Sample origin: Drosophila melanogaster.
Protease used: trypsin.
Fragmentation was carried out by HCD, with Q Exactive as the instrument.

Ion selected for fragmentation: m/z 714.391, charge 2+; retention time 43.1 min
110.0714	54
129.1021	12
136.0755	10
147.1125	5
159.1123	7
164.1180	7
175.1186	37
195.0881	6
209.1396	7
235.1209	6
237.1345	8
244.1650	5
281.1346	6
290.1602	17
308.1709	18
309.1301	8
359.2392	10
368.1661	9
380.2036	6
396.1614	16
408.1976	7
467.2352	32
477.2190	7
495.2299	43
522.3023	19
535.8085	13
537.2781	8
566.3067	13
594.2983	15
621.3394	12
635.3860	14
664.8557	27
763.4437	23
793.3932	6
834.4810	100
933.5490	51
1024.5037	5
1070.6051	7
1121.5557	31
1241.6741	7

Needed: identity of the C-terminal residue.
The residue is arginine (R).

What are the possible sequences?
VSGGGHVAQIYAIR 99%

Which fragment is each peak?
- y7, 834.4810
- imm. H, 110.0714
- y8, 933.5490
- b6, 495.2299
- y1, 175.1186
- a6, 467.2352
- y13++, 664.8557
- y6, 763.4437
- y4, 522.3023
- int. HVA, 308.1709
- b7, 594.2983
- y5, 635.3860
- a7, 566.3067
- y9++, 535.8085
- y12++, 621.3394
- imm. Y, 136.0755
- y3, 359.2392
- int. GGGH, 309.1301
- int. HV, 237.1345
- a2, 159.1123
- y12, 1241.6741
- y9, 1070.6051
- b6-H2O, 477.2190
- int. HV-CO, 209.1396
- int. GH, 195.0881
- b9, 793.3932

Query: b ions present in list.
b6, b7 and b9.

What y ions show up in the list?
y1, y3, y4, y5, y6, y7, y8, y9, y12 and y13.